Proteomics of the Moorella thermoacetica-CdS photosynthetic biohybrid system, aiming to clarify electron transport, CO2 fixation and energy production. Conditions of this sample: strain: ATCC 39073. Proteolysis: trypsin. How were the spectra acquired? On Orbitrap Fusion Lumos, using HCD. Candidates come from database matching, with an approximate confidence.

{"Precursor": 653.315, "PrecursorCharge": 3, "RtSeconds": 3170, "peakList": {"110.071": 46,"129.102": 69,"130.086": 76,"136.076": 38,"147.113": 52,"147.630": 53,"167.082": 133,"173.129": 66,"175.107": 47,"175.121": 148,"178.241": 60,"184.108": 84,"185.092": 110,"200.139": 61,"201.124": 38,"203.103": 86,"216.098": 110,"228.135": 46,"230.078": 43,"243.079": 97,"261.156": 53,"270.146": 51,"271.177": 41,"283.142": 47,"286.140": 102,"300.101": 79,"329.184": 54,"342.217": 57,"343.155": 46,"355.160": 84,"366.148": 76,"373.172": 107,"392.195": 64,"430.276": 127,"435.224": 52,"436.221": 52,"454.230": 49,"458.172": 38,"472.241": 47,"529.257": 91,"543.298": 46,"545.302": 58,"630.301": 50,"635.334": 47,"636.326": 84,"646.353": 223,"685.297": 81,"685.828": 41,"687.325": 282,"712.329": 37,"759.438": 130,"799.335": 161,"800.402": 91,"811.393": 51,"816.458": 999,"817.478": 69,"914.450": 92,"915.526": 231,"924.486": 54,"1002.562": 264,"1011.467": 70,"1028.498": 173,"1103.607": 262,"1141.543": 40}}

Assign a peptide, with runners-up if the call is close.
QMGASLDNINNIGTHMNK
How sure: almost certain, 99%
Close rivals: none found

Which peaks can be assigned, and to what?
147.113: y1, 261.156: y2, 392.195: y3, 529.257: y4, 630.301: y5, 687.325: y6, 800.402: y7, 914.450: y8, 1028.498: y9, 685.828: y12^2+, 129.102: y1-18, 130.086: y1-17, 1011.467: y9-17, 243.079: b2-17, 300.101: b3-17, 458.172: b5-17, 685.297: b7-18, 799.335: b8-18, 216.098: internal GAS, 329.184: internal GASL, 110.071: H immonium

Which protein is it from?
Methyl-accepting chemotaxis sensory transducer (Moth_0740, Q2RKI1), residues 177 to 194; it is shared, with other genes numbering 2.